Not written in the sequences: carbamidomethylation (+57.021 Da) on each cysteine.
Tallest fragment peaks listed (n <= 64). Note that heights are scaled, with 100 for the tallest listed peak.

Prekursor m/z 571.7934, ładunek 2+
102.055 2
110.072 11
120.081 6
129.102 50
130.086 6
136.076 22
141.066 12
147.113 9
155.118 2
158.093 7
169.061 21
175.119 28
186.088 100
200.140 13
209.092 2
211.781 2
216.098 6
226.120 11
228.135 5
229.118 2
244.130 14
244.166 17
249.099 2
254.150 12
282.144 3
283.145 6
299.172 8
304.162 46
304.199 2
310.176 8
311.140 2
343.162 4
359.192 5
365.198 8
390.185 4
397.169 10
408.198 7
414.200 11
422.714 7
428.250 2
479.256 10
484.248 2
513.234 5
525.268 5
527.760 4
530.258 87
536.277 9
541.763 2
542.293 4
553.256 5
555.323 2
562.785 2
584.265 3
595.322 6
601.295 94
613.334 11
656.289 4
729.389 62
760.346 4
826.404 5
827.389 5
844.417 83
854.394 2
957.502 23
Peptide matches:
1) ANIDKAPEER (high, 99%)
Elemental formula: C47H79N15O18; Calculated monoisotopic mass: 1141.5728 Da; Intensity explained: 76%; Backbone bonds with an ion: 8 of 9; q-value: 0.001; Protein: Elongation factor Tu (tuf1, Q18CE4); Protein positions: 49-58; Species: Clostridioides difficile; Neutral mass: 1141.572 Da; Peptide ends: one end was not made by the enzyme; Order not shown by the fragments: P7-E8
Interpreted peaks:
175.119: y(1)
304.162: y(2)
530.258: y(4)
601.295: y(5)
729.389: y(6)
365.198: y(6)^2+
844.417: y(7)
422.714: y(7)^2+
957.502: y(8)
479.256: y(8)^2+
536.277: y(9)^2+
186.088: b(2)
299.172: b(3)
414.200: b(4)
542.293: b(5)
613.334: b(6)
513.234: y(4)-NH3
584.265: y(5)-NH3
826.404: y(7)-H2O
827.389: y(7)-NH3
527.760: y(9)-NH3^2+
169.061: b(2)-NH3
282.144: b(3)-NH3
397.169: b(4)-NH3
525.268: b(5)-NH3
595.322: b(6)-H2O
158.093: a(2)
562.785: precursor-H2O^2+
200.140: internal KA
228.135: internal NI
229.118: internal ID
244.130: internal DK
343.162: internal NID
428.250: internal IDKA
102.055: imm(E)

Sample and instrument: The sample material stems from Clostridioides difficile 630. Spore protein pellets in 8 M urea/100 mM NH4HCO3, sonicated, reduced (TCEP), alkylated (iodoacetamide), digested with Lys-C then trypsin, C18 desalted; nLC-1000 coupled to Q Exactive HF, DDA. Sample conditions: strain: 630; material: spores; extract: total spore proteins, urea 8 M. Protease used: trypsin. The fragmentation method was HCD, and the measurements were made on Q Exactive HF.